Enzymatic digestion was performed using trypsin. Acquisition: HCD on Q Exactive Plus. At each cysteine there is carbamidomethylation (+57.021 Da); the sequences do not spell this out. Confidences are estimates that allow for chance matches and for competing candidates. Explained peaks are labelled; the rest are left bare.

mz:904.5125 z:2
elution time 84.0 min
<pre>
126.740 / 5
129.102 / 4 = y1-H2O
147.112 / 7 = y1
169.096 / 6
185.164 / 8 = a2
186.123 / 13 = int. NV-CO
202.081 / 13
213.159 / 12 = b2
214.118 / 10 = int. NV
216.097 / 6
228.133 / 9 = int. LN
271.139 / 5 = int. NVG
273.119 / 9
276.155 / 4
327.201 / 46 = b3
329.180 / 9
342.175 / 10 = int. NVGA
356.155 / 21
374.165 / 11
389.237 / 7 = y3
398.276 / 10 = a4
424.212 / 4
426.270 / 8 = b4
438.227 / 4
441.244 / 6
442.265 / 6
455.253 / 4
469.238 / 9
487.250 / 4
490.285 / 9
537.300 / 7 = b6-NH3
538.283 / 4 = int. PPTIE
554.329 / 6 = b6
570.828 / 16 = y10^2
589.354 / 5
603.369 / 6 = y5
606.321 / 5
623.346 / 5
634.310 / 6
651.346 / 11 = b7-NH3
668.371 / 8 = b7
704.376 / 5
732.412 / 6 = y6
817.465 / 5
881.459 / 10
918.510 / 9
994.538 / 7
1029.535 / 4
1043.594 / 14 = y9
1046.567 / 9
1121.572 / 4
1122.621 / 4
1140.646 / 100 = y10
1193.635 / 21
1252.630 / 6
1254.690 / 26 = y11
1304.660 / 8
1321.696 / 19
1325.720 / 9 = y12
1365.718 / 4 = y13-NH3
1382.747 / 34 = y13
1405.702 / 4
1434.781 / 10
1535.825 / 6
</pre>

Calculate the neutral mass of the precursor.
Multiplying (m/z − 1.00728) by 2 gives a neutral mass of 1807.010 Da.

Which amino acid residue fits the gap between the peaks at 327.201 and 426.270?
That is a gap of 99.069, so it matches valine (V) (residue mass 99.068).

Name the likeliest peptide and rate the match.
* VLNVGANPPTIETLELK (98%)
Probable second peptide in the scan: NSATIQFQTLDVTLEK, 2+, precursor 904.48. Ions: b2 202.081, b3 273.119, y2 276.155, b4 374.165, b5 487.250, y4 490.285, y5 589.354, y6 704.376, y7 817.465, y8 918.510, y9 1046.567, y10 1193.635, y11 1321.696, y12 1434.781, y13 1535.825